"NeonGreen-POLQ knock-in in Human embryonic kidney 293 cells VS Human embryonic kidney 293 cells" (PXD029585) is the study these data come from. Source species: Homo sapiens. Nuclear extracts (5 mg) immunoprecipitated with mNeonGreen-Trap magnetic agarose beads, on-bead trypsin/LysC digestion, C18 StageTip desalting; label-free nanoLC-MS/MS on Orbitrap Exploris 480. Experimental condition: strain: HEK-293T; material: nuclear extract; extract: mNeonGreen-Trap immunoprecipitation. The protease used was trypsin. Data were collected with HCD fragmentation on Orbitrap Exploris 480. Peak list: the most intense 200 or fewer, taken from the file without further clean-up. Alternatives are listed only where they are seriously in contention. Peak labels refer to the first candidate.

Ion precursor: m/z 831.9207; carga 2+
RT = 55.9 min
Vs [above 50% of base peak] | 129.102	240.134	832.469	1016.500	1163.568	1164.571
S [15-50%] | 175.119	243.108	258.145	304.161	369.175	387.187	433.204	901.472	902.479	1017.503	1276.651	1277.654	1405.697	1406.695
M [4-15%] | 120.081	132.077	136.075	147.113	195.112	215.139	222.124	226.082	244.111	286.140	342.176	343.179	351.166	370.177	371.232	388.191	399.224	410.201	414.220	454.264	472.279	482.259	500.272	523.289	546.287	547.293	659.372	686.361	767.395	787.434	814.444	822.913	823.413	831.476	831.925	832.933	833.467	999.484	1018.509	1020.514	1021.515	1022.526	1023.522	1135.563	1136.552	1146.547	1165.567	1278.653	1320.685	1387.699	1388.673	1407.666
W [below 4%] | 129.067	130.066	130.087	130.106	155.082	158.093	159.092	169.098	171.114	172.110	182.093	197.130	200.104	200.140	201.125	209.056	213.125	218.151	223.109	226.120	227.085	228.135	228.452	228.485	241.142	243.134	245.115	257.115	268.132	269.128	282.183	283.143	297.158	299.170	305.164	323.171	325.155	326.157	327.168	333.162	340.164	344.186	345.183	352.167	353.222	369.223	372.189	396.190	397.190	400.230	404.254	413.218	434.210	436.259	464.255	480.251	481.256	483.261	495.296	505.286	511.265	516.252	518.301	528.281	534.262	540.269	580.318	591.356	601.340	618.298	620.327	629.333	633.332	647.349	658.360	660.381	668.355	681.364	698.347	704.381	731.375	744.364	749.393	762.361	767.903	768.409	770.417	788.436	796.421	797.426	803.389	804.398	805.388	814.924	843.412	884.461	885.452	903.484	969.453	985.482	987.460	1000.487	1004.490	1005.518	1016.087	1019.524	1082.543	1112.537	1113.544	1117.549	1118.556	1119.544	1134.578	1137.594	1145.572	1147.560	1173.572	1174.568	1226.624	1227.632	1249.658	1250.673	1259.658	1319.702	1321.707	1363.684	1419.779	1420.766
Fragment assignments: y9 at 1163.568, b2-H2O at 240.134, y8 at 1016.500, y9 isotope at 1164.571, y11 at 1405.697, y10 at 1276.651, y7 at 901.472, b3 at 387.187, y11 isotope at 1406.695, int(NQ) at 243.108, y10 isotope at 1277.654, b3-H2O at 369.175, y8 isotope at 1017.503, y2 at 304.161, y1 at 175.119, b2 at 258.145, y3 at 433.204, y7 isotope at 902.479, y4 at 546.287, precursor++ at 831.925, y5 at 659.372, b4-H2O at 482.259, y6 at 787.434, y9 2nd isotope at 1165.567, int(NQ) isotope at 244.111, b4 at 500.272, precursor-NH3++ at 823.413, imm. F at 120.081, y12++ at 767.395, y10 2nd isotope at 1278.653, b3 isotope at 388.191, y11-NH3 at 1388.673, int(EI-CO) at 215.139, a4 at 472.279, precursor-H2O++ at 822.913, y9-NH3 at 1146.547, b3-H2O isotope at 370.177, y4 isotope at 547.293, y8 2nd isotope at 1018.509, int(NQ) 2nd isotope at 245.115, y12++ isotope at 767.903, b6 at 762.361, b4-H2O isotope at 483.261, y5 isotope at 660.381, int(EI) at 243.134, y6 isotope at 788.436, y7 2nd isotope at 903.484, b5-H2O at 629.333, y3 isotope at 434.210, b9 isotope at 1118.556, y12++ 2nd isotope at 768.409, b9 at 1117.549, y2 isotope at 305.164, y4-H2O at 528.281, y1-NH3 at 158.093
Assignment: EKEIFDNQLLEER, probability 0.99
Mods: none | Calculated monoisotopic mass: 1661.8261 Da | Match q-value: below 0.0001 | From protein: PWWP domain-containing DNA repair factor 3A (PWWP3A, Q2TAK8) | Location: 693-705 | Species: Homo sapiens | Measured neutral mass: 1661.827 Da | Stretches of unproven order: none